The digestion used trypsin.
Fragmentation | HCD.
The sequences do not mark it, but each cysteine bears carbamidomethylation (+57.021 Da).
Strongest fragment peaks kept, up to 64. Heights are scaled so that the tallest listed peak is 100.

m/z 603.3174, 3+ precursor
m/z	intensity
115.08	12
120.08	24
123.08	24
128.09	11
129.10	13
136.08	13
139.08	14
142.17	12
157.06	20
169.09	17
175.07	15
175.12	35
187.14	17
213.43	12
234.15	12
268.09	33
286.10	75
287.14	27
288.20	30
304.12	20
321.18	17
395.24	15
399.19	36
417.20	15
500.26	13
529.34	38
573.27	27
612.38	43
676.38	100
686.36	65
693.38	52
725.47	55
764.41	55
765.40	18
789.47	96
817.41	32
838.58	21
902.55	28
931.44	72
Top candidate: [+26.0157]-FRQDLMNIAGTTLSSK 75%; else none of these 25%
Fragment ions: Imm-F (120.08), y1-H2O+ (129.10), y2+ (234.15), b4++ (287.14), y3+ (321.18), b4+ (573.27), b5+ (686.36), y7+ (693.38), y8+ (764.41), b6+ (817.41), b7+ (931.44)